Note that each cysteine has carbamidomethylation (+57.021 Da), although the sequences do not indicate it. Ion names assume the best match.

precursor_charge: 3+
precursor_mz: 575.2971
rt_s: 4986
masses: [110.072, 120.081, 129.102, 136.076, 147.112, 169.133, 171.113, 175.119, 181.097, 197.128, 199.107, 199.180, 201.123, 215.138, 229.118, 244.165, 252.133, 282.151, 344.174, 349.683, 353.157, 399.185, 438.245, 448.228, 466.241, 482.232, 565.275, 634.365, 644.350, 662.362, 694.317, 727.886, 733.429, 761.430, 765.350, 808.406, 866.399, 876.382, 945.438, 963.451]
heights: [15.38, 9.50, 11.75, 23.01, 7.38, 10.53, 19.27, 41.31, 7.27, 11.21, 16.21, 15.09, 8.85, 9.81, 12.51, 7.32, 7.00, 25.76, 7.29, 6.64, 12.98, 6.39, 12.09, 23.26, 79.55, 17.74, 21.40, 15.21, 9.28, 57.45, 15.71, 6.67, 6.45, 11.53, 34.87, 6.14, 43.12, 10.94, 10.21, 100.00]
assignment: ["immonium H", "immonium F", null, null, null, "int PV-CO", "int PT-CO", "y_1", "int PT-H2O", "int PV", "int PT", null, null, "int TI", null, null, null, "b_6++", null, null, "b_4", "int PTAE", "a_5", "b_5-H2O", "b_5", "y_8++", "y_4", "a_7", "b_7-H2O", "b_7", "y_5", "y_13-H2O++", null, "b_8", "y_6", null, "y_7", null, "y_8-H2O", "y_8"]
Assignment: HGGTIPVVPTAEFQDR, probability 0.99
Mods: none
Molecular formula: C76H118N22O24
Calculated mass: 1722.8689 Da
Explained intensity: 83%
Cleavages seen: 10 of 15
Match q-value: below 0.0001
Protein match: Glutamate dehydrogenase 1, mitochondrial (Glud1, P26443)
Protein positions: 481-496
Taxon: Mus musculus
Precursor neutral mass: 1722.869 Da
Residues whose order the peaks leave open: H1-T4, F13-D15

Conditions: The sample was taken from Mus musculus. Sample details: genotype: wild type; material: forebrain; extract: integral membrane fraction (carbonate-extracted); time: adult. Protease for the digest: trypsin.